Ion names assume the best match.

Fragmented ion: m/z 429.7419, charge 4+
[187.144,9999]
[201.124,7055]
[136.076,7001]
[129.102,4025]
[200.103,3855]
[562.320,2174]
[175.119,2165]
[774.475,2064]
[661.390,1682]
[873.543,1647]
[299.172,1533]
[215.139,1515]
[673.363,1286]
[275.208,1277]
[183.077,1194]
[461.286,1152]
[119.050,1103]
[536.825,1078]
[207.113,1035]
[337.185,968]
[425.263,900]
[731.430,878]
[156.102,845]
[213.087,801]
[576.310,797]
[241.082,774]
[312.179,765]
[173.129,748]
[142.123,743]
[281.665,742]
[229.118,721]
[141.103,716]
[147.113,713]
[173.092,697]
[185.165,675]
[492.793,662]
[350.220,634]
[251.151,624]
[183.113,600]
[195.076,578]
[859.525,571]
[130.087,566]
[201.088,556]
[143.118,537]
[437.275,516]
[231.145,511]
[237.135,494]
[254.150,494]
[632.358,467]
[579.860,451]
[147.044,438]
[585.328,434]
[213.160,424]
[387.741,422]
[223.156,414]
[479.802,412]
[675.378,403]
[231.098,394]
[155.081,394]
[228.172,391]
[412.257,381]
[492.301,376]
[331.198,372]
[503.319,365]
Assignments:
y_1 147.113
y_2 275.208
y_4 503.319
y_5 632.358
y_6 731.430
y_7 859.525
y_8++ 479.802
y_10++ 579.860
b_2 229.118
y_1-H2O 129.102
y_1-NH3 130.087
a_2 201.124
Assignment: DIEEASLVKVELDKK
Probability correct: 99%
Other contenders: none
PTMs: none; Molecular formula: C75H130N18O27; Monoisotopic mass: 1714.9353 Da; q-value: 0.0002; Taxon: Felis catus; Measured neutral mass: 1714.938 Da; Order taken from the database: D1-I2, E3-A5, S6-L7, L12-D13
Likely co-fragmented peptide: TIAQVLVHLHR [z=3] - y_1 175.119, b_2 215.139, y_2 312.179, y_3 425.263, y_4 562.320, y_5 661.390, y_6 774.475, y_7 873.543

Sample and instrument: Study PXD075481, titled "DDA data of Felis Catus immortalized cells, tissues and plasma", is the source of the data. Taxon: Felis catus. The digest was prepared with trypsin. The mass spectrometer used was Q Exactive HF, with HCD as the fragmentation method.